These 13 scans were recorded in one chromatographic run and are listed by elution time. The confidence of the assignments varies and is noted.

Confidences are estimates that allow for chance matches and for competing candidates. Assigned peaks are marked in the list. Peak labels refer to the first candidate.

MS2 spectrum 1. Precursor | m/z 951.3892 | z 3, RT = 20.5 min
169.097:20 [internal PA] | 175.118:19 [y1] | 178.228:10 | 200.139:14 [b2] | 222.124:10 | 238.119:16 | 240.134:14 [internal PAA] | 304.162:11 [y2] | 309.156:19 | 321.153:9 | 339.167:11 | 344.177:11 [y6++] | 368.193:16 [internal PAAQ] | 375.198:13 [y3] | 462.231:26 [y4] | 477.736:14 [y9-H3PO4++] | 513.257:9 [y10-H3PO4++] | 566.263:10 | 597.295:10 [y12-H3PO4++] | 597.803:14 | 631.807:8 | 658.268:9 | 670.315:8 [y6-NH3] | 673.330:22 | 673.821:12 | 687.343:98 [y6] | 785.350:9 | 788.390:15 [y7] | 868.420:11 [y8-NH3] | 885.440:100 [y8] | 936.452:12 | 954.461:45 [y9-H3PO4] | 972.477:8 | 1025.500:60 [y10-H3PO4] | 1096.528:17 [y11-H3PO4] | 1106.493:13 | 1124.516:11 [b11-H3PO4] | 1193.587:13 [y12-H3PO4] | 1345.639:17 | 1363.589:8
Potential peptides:
1. AKPAAQS(+79.97)EEETATS(+79.97)PAAS(+79.97)PTPQSAER - toss-up, 55%
2. AKPAAQSEEET(+79.97)ATS(+79.97)PAAS(+79.97)PTPQSAER - long shot, 15%
3. AKPAAQSEEETAT(+79.97)S(+79.97)PAAS(+79.97)PTPQSAER - long shot, 15%
4. AKPAAQS(+79.97)EEETAT(+79.97)SPAAS(+79.97)PTPQSAER - long shot, 10%
The site of the modification is ambiguous.

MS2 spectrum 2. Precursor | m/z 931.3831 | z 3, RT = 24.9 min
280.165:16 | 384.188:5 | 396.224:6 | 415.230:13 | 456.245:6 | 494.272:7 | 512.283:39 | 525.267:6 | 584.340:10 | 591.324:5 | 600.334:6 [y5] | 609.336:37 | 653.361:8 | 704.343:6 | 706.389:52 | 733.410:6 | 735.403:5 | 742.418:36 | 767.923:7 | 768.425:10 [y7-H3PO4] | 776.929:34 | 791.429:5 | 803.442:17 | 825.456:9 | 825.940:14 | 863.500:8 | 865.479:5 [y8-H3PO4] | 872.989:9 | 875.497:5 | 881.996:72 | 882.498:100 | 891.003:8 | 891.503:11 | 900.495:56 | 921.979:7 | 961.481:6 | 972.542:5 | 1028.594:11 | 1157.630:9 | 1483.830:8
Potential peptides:
1. DAEAGGSQSQT(+79.97)PGSTASSEPVS(+79.97)PVQEK with an M+1 precursor - long shot, 15%
2. DAEAGGSQSQTPGSTASS(+79.97)EPVS(+79.97)PVQEK with an M+1 precursor - long shot, 10%
3. DAEAGGSQSQTPGSTAS(+79.97)SEPVS(+79.97)PVQEK with an M+1 precursor - long shot, 10%
4. DAEAGGS(+79.97)QSQTPGSTASSEPVS(+79.97)PVQEK with an M+1 precursor - long shot, 5%
The site of the modification is ambiguous.

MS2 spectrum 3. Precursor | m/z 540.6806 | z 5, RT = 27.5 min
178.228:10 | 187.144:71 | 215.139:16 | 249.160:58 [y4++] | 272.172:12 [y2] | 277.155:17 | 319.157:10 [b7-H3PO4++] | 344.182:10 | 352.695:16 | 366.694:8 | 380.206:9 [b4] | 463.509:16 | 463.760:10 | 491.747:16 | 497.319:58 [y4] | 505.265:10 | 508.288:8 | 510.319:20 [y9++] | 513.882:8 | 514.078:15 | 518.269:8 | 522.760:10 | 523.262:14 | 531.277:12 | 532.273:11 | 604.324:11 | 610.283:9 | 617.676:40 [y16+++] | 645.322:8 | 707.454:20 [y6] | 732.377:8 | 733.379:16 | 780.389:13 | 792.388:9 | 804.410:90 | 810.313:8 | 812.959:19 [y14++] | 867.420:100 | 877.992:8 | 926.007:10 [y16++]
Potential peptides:
1. KGGHS(+79.97)STLPESFENKPSKPIPKPR with an M+1 precursor - toss-up, 40%
2. KGGHSS(+79.97)TLPESFENKPSKPIPKPR with an M+1 precursor - long shot, 30%
3. KGGHSST(+79.97)LPESFENKPSKPIPKPR with an M+1 precursor - long shot, 20%
The site of the modification is ambiguous.

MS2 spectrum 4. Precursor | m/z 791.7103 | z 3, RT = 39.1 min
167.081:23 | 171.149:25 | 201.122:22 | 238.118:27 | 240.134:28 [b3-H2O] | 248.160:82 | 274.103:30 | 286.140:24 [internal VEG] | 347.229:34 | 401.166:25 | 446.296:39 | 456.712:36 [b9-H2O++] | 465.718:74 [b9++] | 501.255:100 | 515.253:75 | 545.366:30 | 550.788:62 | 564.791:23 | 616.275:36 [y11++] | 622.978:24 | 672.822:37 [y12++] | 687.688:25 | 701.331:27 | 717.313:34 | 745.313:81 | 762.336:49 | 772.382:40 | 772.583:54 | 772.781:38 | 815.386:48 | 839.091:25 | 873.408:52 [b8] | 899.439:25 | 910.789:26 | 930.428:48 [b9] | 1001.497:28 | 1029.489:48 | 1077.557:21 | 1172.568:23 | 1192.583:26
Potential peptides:
1. GSIYHSVEGPLAVHGEGIT(+79.97)DPR with an M+2 precursor - toss-up, 45%

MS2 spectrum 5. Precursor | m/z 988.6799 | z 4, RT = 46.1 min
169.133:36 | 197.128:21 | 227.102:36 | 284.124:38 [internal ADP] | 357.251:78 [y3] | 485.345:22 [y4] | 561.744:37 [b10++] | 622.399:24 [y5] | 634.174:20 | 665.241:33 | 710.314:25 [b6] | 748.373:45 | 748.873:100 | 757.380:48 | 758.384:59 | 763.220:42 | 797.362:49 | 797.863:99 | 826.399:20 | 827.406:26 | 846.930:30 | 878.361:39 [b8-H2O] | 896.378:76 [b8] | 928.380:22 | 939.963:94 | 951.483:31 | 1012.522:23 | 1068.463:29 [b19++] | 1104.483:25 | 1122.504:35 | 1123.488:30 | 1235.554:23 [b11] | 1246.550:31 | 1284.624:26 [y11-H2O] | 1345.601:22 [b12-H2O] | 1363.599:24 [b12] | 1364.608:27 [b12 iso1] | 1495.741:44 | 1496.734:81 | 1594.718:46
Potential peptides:
1. EKEDAHADPEIQPMKEDDGT(+79.97)FGEYSDAEDHKPLK - very likely, 90%

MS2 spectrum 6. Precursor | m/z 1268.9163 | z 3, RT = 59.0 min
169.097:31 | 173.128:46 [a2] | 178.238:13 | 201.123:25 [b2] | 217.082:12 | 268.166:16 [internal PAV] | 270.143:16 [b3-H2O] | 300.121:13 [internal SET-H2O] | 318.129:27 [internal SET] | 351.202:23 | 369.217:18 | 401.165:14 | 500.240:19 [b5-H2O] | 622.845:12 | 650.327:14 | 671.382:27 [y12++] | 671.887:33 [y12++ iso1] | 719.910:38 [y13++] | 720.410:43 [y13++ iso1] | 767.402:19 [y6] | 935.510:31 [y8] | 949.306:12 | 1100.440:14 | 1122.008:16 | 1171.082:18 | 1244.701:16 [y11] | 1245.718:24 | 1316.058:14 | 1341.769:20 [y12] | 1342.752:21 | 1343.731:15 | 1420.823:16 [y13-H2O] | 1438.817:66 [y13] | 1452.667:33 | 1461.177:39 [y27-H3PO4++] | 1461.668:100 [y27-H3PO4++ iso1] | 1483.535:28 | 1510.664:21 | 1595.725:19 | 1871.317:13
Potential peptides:
1. TVSETPAVPPVS(+79.97)EDEDDDDDATPPPVIAPRPEHTK with an M+1 precursor - long shot, 35%
2. TVSETPAVPPVSEDEDDDDDAT(+79.97)PPPVIAPRPEHTK with an M+1 precursor - long shot, 20%
The site of the modification is ambiguous.

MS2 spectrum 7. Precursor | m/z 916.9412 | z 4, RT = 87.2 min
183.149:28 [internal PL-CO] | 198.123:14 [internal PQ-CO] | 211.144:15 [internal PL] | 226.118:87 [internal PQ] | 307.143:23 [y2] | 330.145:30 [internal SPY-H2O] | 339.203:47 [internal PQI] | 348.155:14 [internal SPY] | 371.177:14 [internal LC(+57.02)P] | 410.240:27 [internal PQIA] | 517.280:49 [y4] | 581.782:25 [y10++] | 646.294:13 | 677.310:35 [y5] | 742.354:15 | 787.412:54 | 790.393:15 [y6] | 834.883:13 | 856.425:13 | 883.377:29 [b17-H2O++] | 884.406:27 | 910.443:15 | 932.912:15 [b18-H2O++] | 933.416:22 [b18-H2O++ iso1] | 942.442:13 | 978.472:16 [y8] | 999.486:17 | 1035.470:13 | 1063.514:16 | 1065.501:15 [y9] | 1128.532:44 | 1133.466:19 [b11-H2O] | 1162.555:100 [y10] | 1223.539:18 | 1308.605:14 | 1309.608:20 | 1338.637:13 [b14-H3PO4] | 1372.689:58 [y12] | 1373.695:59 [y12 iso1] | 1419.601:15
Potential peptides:
1. S(+79.97)PSVSPDRGSTPTSPYSVPQIAPLPSSTLC(+57.02)PIC(+57.02)K with an M+1 precursor - toss-up, 45%
2. SPSVS(+79.97)PDRGSTPTSPYSVPQIAPLPSSTLC(+57.02)PIC(+57.02)K with an M+1 precursor - long shot, 30%
3. SPS(+79.97)VSPDRGSTPTSPYSVPQIAPLPSSTLC(+57.02)PIC(+57.02)K with an M+1 precursor - long shot, 5%
The site of the modification is ambiguous.

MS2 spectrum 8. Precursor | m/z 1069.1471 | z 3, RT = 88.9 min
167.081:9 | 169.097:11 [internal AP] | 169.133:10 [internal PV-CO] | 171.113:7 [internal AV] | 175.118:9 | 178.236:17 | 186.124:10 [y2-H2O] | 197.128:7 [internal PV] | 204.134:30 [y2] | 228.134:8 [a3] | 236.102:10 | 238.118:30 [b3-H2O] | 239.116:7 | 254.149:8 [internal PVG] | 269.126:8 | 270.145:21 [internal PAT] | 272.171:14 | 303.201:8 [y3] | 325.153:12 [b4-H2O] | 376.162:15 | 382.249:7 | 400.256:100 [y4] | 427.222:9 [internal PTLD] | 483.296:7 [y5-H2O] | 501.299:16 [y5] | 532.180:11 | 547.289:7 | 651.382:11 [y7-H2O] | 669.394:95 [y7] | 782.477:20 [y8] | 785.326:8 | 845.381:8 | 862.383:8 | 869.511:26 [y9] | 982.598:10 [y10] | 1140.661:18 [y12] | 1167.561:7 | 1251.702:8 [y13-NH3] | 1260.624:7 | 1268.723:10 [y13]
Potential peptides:
1. SAPSS(+79.97)PTLDC(+57.02)EKMDS(+79.97)AVQASLSLPATPVGK with an M+1 precursor - long shot, 20%
2. SAPS(+79.97)S(+79.97)PTLDC(+57.02)EKMDSAVQASLSLPATPVGK with an M+1 precursor - long shot, 15%
3. S(+79.97)APSS(+79.97)PTLDC(+57.02)EKMDSAVQASLSLPATPVGK with an M+1 precursor - long shot, 15%
4. SAPS(+79.97)SPTLDC(+57.02)EKMDS(+79.97)AVQASLSLPATPVGK with an M+1 precursor - long shot, 10%
The site of the modification is ambiguous.

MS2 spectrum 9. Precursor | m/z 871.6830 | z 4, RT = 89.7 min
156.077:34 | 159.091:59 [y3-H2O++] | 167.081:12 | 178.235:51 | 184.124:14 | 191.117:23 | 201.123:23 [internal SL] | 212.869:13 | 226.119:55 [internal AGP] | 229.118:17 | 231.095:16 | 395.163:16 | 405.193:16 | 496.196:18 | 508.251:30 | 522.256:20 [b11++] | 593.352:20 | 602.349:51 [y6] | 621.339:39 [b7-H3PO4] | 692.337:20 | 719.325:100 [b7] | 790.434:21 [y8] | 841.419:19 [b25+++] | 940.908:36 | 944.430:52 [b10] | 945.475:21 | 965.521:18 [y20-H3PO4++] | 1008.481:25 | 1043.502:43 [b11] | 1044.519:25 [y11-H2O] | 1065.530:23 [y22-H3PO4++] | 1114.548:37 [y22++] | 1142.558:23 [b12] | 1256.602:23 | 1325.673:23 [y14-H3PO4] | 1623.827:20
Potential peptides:
1. RAS(+79.97)AGPVPGAVVIAEGLHPSLPS(+79.97)PTGNSTPLGTSK with an M+1 precursor - toss-up, 40%
2. RAS(+79.97)AGPVPGAVVIAEGLHPSLPSPT(+79.97)GNSTPLGTSK with an M+1 precursor - long shot, 30%
3. RAS(+79.97)AGPVPGAVVIAEGLHPSLPSPTGNST(+79.97)PLGTSK with an M+1 precursor - long shot, 10%
4. RAS(+79.97)AGPVPGAVVIAEGLHPSLPSPTGNS(+79.97)TPLGTSK with an M+1 precursor - long shot, 5%
The site of the modification is ambiguous.

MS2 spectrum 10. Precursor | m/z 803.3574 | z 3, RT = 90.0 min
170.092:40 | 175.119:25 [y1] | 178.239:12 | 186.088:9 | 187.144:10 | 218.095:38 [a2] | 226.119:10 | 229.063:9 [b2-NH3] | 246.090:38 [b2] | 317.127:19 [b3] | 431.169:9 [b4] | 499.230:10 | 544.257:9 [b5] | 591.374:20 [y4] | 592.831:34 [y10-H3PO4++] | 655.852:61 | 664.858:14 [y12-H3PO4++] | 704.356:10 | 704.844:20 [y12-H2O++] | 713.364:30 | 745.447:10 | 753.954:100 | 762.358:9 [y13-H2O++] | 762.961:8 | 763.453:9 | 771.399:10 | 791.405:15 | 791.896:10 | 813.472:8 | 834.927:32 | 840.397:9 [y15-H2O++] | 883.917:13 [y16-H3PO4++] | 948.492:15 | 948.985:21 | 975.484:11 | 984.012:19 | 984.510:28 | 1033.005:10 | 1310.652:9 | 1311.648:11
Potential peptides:
1. NMANLS(+79.97)GVN(+0.98)GSPQS(+79.97)ALDFIRR - very likely, 85%

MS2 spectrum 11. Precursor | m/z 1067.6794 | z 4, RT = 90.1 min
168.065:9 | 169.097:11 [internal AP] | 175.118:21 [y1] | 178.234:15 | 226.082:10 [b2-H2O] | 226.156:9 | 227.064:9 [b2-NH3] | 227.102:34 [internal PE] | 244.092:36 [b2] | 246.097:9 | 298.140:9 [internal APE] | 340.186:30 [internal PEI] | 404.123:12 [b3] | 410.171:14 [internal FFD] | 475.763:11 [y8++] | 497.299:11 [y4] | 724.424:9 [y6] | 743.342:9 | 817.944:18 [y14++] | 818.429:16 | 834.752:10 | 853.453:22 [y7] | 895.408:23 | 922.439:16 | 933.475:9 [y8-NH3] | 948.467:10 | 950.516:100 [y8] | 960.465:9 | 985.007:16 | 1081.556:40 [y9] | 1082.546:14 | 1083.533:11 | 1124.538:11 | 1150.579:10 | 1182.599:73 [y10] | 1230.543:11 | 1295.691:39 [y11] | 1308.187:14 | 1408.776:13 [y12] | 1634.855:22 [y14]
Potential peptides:
1. DQC(+57.02)C(+57.02)S(+79.97)GKGDMSDEDDENEFFDAPEIITMPENLGHKR with an M+1 precursor - toss-up, 40%
2. DQC(+57.02)C(+57.02)SGKGDMS(+79.97)DEDDENEFFDAPEIITMPENLGHKR with an M+1 precursor - long shot, 30%
3. DQC(+57.02)C(+57.02)S(+79.97)GKGDMSDEDDEN(+0.98)EFFDAPEIITMPENLGHKR - long shot, 20%

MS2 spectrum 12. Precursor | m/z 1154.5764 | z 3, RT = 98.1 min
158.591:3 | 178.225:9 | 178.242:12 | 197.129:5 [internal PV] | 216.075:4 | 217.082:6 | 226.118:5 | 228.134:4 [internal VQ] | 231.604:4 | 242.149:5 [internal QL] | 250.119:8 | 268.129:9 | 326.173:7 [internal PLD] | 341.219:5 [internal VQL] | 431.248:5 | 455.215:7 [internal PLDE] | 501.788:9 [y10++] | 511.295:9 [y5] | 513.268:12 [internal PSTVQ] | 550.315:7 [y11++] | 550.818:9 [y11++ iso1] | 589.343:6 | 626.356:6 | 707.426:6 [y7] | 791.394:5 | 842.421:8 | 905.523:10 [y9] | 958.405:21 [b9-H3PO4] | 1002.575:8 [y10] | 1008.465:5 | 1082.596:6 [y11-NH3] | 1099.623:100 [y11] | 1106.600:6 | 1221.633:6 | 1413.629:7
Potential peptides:
1. HGLS(+79.97)SVDS(+79.97)LPLDELPSTVQLLPPPTPVPAPAR with an M+1 precursor - long shot, 15%
2. HGLSS(+79.97)VDS(+79.97)LPLDELPSTVQLLPPPTPVPAPAR with an M+1 precursor - long shot, 10%
3. HGLS(+79.97)S(+79.97)VDSLPLDELPSTVQLLPPPTPVPAPAR with an M+1 precursor - long shot, 10%
4. HGLS(+79.97)SVDSLPLDELPS(+79.97)TVQLLPPPTPVPAPAR with an M+1 precursor - long shot, 5%
The site of the modification is ambiguous.

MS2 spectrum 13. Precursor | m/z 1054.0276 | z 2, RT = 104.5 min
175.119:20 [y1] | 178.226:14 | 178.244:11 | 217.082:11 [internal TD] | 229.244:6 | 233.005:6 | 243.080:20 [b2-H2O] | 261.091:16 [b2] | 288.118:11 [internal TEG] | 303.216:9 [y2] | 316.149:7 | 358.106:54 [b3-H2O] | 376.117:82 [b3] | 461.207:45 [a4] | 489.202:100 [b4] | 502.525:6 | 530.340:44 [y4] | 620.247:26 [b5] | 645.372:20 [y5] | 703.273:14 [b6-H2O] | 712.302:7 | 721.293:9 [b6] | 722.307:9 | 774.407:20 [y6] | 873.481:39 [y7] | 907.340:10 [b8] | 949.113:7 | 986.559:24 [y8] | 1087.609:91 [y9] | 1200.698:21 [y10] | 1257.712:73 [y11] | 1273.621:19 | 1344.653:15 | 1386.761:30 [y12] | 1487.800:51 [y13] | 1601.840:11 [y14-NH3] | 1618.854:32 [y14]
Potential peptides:
1. (+27.99)-MTDIMTEGITIVEDINKR - very likely, 90%

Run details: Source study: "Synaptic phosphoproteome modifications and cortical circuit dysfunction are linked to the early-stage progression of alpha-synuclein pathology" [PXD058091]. Biological source: Mus musculus. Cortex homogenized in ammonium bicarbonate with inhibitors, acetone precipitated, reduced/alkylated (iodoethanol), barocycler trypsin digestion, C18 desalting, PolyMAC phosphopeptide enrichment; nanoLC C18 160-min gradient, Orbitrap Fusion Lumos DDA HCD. Sample conditions: strain: C57; material: sensorimotor cortex homogenate; treatment: alpha-synuclein preformed fibrils; time: 3 months post-injection; extract: phosphopeptide enrichment (PolyMAC). The protease used was trypsin. How were the spectra acquired? On Orbitrap Fusion Lumos, using HCD.